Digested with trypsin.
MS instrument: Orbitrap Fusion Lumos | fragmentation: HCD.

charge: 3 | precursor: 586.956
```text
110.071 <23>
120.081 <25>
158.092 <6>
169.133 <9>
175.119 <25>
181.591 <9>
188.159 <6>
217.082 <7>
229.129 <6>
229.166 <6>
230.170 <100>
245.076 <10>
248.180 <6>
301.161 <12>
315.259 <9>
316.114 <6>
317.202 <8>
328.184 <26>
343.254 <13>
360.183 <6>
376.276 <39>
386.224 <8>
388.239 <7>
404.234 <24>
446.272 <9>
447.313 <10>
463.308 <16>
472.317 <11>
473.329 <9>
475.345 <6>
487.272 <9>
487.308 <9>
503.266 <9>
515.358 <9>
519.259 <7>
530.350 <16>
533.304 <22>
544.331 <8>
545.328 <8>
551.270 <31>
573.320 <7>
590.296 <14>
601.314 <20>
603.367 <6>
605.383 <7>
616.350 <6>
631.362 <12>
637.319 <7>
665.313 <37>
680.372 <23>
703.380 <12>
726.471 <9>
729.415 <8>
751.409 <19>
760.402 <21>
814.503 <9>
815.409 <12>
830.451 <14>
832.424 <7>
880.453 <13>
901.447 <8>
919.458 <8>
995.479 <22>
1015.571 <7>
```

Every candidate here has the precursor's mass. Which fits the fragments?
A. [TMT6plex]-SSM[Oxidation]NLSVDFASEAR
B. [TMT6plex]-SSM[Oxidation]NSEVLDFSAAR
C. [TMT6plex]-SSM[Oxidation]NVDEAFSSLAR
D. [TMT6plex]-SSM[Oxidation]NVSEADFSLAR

C
Ion types: b and y; matched: 5 for A, 5 for B, 11 for C and 7 for D.

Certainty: firm, 99%
Marked peaks:
120.08  imm. F
158.09  y1-NH3
175.12  y1
229.13  y2-NH3
230.17  intact tag
316.11  int. DEA
317.20  b1
386.22  b2-H2O
404.23  b2
446.27  y4
487.27  b3-CH4SO
533.30  y5
551.27  b3
601.31  b4-CH4SO
637.32  a4
665.31  b4
680.37  y6
751.41  y7
815.41  b6-CH4SO
880.45  y8
995.48  y9